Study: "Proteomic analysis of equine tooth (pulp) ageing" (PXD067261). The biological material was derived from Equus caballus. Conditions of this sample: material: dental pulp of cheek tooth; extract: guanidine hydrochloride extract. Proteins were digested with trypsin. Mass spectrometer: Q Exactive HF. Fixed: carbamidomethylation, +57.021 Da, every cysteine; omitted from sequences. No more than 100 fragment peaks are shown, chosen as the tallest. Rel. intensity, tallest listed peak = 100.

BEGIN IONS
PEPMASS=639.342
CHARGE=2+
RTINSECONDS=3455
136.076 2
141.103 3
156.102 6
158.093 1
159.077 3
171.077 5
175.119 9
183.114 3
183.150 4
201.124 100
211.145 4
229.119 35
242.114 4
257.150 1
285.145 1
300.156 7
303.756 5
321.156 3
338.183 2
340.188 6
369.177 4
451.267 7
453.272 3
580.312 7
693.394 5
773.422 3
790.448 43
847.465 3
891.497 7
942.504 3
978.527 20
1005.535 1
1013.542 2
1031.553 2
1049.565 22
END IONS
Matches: {"DIASTPLELYR": 0.99}
Modifications: none
Elemental formula: C57H92N14O19
Share of listed intensity explained: 89%
Cleavages seen: 9 of 10
Protein's organism: Equus caballus
Order taken from the database: D1-I2
Assignments: immonium Y = 136.076, y1-NH3 = 158.093, internal AS = 159.077, y1 = 175.119, internal PL-CO = 183.150, a2 = 201.124, internal PL = 211.145, b2 = 229.119, b3 = 300.156, y2-NH3 = 321.156, y2 = 338.183, internal PLE = 340.188, b4-H2O = 369.177, y3 = 451.267, internal PLEL = 453.272, y4 = 580.312, y5 = 693.394, y6-NH3 = 773.422, y6 = 790.448, y7 = 891.497, y8 = 978.527, y9-H2O = 1031.553, y9 = 1049.565